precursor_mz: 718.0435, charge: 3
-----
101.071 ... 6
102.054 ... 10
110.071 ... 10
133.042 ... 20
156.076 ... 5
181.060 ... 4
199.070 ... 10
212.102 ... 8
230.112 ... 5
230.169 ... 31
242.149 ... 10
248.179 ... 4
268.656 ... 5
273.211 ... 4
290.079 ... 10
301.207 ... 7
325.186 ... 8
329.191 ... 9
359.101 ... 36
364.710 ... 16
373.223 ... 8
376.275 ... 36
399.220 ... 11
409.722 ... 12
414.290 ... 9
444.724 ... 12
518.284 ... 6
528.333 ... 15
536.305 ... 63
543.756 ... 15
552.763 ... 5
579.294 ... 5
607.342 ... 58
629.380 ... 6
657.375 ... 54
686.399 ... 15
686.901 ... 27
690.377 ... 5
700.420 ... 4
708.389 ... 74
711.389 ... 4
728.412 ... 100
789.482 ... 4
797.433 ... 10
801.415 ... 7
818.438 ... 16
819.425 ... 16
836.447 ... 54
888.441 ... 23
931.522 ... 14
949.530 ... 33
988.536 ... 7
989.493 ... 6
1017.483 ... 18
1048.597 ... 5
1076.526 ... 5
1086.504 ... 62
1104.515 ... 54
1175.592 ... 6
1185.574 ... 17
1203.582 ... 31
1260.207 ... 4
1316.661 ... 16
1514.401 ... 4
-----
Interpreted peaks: y1 = 376.275; y2 = 536.305; y2++ = 268.656; y3 = 607.342; y4 = 708.389; y5 = 836.447; y6 = 949.530; y7 = 1048.597; b1 = 301.207; b2 = 414.290; b3 = 528.333; b4 = 657.375; b5 = 728.412; b6 = 888.441; b7 = 1017.483; b8 = 1104.515; b9 = 1203.582; b10 = 1316.661; y4-H2O = 690.377; y5-H2O = 818.438; y5-NH3 = 819.425; y5-H2O++ = 409.722; y6-H2O = 931.522; b5-NH3 = 711.389; b8-H2O = 1086.504; b9-H2O = 1185.574; a1 = 273.211; a4 = 629.380; a5 = 700.420; a7 = 989.493; a8 = 1076.526; a9 = 1175.592; internal QT-H2O = 212.102; internal QT = 230.112; internal IQ = 242.149; internal C[+57.0215]E = 290.079; imm Q = 101.071; imm E = 102.054; imm C(cam) = 133.042; cleaved tag = 230.169
Match: [+229.1629]-ALNEAC[+57.0215]ESVIQTAC[+57.0215]K[+229.1629]
Certainty: very high
Mods: a TMT 6/10/11-plex tag on the N-terminus, carbamidomethylation on C6, carbamidomethylation on C14 and a TMT 6/10/11-plex tag on K15; Molecular formula: C84[13C]8H156N22[15N]2O30S2; Theoretical neutral mass: 2151.1070 Da; Share of listed intensity explained: 79%; Bonds covered: 14 of 14; Source protein: Golgi apparatus protein 1 (GLG1, A0ABI7W0W0); Location: 503-517; Organism: Felis catus; Neutral mass: 2151.109 Da; Order not shown by the fragments: none

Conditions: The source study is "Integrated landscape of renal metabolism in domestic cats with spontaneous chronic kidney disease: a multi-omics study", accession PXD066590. Species sampled: Felis catus. Digestion was done with trypsin. Measurements were performed with Orbitrap Fusion Lumos as the instrument.